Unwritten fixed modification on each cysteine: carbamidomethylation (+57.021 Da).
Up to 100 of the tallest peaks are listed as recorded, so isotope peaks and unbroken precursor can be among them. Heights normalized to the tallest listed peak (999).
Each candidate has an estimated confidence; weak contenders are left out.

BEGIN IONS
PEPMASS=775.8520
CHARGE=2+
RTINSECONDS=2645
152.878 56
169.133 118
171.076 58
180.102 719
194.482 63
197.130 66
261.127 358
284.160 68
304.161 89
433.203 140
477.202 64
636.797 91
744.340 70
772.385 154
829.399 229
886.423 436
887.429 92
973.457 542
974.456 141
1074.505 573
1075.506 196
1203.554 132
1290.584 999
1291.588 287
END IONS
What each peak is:
197.13  b_2-CH4SO
261.13  b_2
284.16  b_3-CH4SO
304.16  y_2
433.20  y_3
477.20  b_4
636.80  y_12-H2O(2+)
772.39  y_6
829.40  y_7
886.42  y_8
887.43  y_8 isotope
973.46  y_9
974.46  y_9 isotope
1074.51  y_10
1075.51  y_10 isotope
1203.55  y_11
1290.58  y_12
1291.59  y_12 isotope
Shortlist:
  LM[Oxidation]SETSGGPEIEER (99%)
PTMs: oxidation on M2
Molecular formula: C62H103N17O27S
Error: -2.3 ppm
Intensity explained: 81%
Bond coverage: 9 of 13
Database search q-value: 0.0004
Protein match: Spectrin alpha chain (BV898_12494, A0A1W0WDM2)
Species: Hypsibius exemplaris
Observed mass: 1549.689 Da
Residues the ladder does not order: L1-M2, P9-I11, E13-R14

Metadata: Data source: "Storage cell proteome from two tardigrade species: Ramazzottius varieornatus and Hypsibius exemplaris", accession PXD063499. The study's record names Ramazzottius varieornatus and Hypsibius exemplaris. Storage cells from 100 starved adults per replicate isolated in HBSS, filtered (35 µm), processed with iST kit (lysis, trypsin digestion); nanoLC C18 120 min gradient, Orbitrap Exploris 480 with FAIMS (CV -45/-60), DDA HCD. The sample: material: storage cells; treatment: starved 48 h. enzyme=trypsin. Spectra were recorded on Orbitrap Exploris 480 using HCD fragmentation.